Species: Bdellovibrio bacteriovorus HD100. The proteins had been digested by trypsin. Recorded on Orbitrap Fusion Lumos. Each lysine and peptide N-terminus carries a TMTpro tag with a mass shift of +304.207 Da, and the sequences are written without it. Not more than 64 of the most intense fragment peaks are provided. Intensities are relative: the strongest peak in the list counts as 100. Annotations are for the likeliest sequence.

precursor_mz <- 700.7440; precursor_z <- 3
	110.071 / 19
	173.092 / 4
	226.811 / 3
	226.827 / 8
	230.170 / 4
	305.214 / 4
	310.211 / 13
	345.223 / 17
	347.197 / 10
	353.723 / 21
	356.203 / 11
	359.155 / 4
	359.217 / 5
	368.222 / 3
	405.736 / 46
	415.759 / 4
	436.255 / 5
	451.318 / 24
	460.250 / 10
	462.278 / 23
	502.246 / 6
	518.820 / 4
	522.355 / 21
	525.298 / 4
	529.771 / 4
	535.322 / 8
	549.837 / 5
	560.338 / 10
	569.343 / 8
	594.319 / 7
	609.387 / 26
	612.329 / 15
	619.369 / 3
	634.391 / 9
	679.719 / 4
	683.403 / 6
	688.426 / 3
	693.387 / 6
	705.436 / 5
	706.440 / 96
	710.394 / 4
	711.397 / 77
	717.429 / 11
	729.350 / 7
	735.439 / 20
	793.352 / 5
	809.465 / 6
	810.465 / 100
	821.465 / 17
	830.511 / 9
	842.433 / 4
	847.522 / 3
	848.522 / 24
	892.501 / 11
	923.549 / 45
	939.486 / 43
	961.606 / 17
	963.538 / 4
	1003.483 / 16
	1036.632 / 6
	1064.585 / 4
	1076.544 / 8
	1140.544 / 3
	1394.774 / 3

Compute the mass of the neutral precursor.
In daltons, 2099.210, from (m/z − 1.00728) × 3.

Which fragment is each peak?
451.32 -> y1, 522.36 -> y2, 609.39 -> y3, 706.44 -> y4, 353.72 -> y4++, 821.47 -> y5, 892.50 -> y6, 963.54 -> y7, 1064.59 -> y8, 525.30 -> b2, 612.33 -> b3, 711.40 -> b4, 810.47 -> b5, 923.55 -> b6, 1036.63 -> b7, 1394.77 -> b11, 688.43 -> y4-H2O, 594.32 -> b3-H2O, 693.39 -> b4-H2O, 683.40 -> a4, 173.09 -> int TA, 359.16 -> int TAAD, 305.21 -> tag ion

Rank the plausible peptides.
GYSVVLLTAADPSAK (0.99)
Likely interfering peptide: MVVTLIHPIAM[+15.9949]DDGLR, charge 3, m/z 701.05; its peaks: 345.22 -> y3, 460.25 -> y4, 535.32 -> b2, 634.39 -> b3, 735.44 -> b4, 793.35 -> y7, 848.52 -> b5, 961.61 -> b6, 1003.48 -> y9, 1140.54 -> y10